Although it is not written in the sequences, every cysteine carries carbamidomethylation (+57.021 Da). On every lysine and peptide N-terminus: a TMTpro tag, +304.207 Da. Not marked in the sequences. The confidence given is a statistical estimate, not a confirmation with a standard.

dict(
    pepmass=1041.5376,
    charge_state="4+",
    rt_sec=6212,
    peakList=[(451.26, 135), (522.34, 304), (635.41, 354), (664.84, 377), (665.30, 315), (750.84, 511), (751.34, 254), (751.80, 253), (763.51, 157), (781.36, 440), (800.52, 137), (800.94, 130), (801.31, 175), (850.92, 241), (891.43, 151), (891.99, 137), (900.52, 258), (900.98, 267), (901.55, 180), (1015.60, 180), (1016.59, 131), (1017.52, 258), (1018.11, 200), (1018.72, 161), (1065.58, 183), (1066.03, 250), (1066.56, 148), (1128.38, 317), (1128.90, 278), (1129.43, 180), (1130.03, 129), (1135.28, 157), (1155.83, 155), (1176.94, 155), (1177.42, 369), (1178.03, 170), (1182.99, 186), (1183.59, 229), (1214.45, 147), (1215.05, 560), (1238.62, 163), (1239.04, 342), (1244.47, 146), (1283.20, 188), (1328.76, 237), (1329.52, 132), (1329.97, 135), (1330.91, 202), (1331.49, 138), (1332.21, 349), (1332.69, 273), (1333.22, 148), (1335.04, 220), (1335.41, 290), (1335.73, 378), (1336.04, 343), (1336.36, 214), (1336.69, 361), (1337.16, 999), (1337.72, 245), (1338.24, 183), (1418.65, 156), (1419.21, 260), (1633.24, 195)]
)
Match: MMVDKDGDVTVTNDGATILSMMDVDHQIAK
How sure: 99%
Mods: only the fixed ones; Formula: C158[13C]21H299N39[15N]6O58S4; Precursor mass error: -0.7 ppm; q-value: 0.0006; Source protein: T-complex protein 1 subunit epsilon (CCT5, A0A1D5Q8I4); Organism: Macaca mulatta; Order taken from the database: M1-D4, K5-D6, G7-D8, T12-D14, G15-S20, M21-V24
Peak assignments: 451.26 y1, 522.34 y2, 635.41 y3, 664.84 b6++, 750.84 b8++, 763.51 y4, 781.36 b4, 800.52 b9++, 850.92 b10++, 900.52 y5, 900.98 b11++, 1015.60 y6, 1016.59 y6 M+1, 1017.52 y16++, 1065.58 b14++, 1128.38 y26+++, 1182.99 y19++, 1328.76 b6, 1332.21 y22++, 1337.16 b20++, 1418.65 y24++

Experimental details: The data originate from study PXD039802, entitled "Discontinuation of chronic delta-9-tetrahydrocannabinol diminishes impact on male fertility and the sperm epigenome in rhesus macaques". This one is from Macaca mulatta. Protease used: trypsin. Acquired on Orbitrap Fusion. Low-resolution MS/MS; allow 0.5 m/z on fragment masses.